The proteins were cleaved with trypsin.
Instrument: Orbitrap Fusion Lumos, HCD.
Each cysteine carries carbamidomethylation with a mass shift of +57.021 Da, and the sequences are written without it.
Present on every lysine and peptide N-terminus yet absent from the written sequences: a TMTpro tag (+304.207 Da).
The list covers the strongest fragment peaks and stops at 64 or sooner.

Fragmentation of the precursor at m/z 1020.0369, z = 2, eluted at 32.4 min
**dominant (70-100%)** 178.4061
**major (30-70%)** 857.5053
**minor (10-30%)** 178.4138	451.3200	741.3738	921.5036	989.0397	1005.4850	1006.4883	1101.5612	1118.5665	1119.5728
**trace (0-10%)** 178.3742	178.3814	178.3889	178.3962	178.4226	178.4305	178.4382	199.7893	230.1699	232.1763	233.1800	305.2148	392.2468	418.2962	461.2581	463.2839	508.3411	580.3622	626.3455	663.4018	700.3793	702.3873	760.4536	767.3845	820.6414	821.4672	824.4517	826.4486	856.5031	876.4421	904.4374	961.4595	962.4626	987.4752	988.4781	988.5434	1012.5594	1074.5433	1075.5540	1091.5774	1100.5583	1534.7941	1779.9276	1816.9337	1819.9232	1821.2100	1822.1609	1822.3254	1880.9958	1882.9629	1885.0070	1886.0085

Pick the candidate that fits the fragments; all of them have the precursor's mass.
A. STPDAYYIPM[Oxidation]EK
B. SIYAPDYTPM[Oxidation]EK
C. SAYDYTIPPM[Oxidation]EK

C, SAYDYTIPPM[Oxidation]EK.

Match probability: 98%
Peaks accounted for: 305.2148 = cleaved tag | 392.2468 = b1 | 451.3200 = y1 | 463.2839 = b2 | 580.3622 = y2 | 626.3455 = b3 | 663.4018 = y3-CH4SO | 741.3738 = b4 | 760.4536 = y4-CH4SO | 824.4517 = y4 | 857.5053 = y5-CH4SO | 876.4421 = a5 | 904.4374 = b5 | 921.5036 = y5 | 987.4752 = b6-H2O | 988.4781 = b6-H2O 13C | 1005.4850 = b6 | 1100.5583 = b7-H2O | 1118.5665 = b7 | 1119.5728 = b7 13C